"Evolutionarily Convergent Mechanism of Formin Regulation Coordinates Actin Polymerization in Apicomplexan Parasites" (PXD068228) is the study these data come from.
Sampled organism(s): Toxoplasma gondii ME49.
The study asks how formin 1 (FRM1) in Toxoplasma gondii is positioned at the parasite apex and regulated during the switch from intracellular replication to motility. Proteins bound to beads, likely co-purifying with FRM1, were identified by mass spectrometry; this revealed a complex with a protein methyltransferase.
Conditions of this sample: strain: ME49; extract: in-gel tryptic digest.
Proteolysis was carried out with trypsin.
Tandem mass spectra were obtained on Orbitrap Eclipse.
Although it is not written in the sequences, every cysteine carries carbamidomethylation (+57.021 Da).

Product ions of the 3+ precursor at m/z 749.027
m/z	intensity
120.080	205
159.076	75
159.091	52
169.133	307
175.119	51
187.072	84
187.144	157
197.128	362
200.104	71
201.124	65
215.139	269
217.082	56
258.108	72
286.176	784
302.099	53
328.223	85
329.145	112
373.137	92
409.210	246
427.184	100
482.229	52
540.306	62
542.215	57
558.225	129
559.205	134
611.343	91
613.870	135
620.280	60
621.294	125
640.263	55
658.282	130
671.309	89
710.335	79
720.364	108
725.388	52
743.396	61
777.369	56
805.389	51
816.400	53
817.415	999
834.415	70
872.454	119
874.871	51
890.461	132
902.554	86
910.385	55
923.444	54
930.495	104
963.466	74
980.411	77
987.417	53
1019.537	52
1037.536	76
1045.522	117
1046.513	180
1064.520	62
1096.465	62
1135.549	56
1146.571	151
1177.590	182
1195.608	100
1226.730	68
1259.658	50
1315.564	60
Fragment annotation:
621.294 y5
720.364 y6
817.415 y7
409.210 y7++
930.495 y8
1045.522 y9
1146.571 y10
1259.658 y11
187.072 b2
302.099 b3
559.205 b6
1315.564 b13
640.263 b7-H2O
159.076 a2
258.108 int(DAA)
329.145 int(AQE)
373.137 int(DDAA)
427.184 int(PVDD)
558.225 int(PVDDM)
671.309 int(PVDDML)
Possible identities:
- GEDDAAVAQELTDIPVDDMLK | confident, 99%
Calculated monoisotopic mass: 2244.0468 Da; Bond coverage: 10 of 20; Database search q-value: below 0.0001; Protein's organism: Toxoplasma gondii; Neutral mass: 2244.059 Da; Residues the ladder does not order: G1-E2, D4-A6, V7-E10, D17-K21